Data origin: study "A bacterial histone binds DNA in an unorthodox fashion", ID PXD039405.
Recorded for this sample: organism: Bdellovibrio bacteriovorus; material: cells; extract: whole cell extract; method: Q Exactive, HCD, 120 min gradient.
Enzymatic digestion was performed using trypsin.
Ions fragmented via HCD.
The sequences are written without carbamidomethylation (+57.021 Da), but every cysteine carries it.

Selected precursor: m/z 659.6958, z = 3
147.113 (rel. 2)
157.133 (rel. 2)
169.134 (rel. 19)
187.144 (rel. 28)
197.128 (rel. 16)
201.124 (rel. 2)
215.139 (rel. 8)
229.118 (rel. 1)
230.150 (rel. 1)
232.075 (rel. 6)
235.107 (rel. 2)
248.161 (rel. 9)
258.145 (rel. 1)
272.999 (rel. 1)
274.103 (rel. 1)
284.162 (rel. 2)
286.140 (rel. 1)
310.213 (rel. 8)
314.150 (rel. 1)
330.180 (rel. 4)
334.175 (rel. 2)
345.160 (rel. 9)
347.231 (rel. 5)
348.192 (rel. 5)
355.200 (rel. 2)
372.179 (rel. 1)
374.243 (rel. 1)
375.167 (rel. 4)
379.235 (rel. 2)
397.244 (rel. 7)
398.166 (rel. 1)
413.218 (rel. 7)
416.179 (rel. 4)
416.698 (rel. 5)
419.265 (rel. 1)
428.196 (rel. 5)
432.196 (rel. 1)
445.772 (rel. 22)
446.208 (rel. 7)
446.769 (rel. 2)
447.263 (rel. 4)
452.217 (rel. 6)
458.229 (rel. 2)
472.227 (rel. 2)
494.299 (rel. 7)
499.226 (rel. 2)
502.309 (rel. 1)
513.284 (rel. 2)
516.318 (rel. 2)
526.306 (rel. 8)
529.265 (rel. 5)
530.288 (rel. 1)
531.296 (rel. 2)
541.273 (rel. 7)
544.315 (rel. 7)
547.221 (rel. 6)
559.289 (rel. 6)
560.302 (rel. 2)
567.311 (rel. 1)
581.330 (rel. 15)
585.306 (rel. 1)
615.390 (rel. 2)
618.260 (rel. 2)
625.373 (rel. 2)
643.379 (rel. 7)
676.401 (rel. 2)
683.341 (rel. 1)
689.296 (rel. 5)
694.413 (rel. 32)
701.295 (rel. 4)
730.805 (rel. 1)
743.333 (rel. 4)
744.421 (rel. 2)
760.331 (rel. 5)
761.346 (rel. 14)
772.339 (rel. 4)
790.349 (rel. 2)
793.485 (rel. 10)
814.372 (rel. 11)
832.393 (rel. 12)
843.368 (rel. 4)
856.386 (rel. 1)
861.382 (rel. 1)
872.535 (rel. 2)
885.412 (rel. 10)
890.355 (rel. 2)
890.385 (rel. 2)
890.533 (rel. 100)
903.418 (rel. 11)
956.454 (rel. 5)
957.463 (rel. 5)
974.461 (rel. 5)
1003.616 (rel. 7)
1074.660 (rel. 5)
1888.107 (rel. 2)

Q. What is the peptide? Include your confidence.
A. TICALSDAAALPVLSFVTK 0.99

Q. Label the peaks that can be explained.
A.
890.53  y8
694.41  y6
187.14  a2
445.77  y8 2+
197.13  b2-H2O
581.33  y5
761.35  b7
832.39  b8
814.37  b8-H2O
903.42  b9
793.49  y7
885.41  b9-H2O
248.16  y2
345.16  internal ICA
310.21  internal LPV
215.14  b2
643.38  internal PVLSFV
541.27  b5-H2O
397.24  y7 2+
1003.62  y9
544.32  internal PVLSF
446.21  b4
494.30  y4
232.08  internal CA
559.29  b5
957.46  b10-H2O isotope
347.23  y3
348.19  internal LSF
974.46  b10
428.20  b4-H2O
1074.66  y10
956.45  b10-H2O
330.18  internal LSF-H2O
743.33  b7-H2O
375.17  b3
447.26  internal VLSF
676.40  y6-H2O
872.54  y8-H2O
334.18  internal SFV
235.11  internal SF
147.11  y1
531.30  a5
201.12  internal LS
502.31  y9 2+
274.10  internal SDA
230.15  y2-H2O

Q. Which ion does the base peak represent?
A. Assignment for m/z 890.533: y8, i.e. the last 8 residues (PVLSFVTK), charge 1+.

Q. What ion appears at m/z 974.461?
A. m/z 974.461 represents b10, namely the first 10 residues (TICALSDAAA), charge 1+.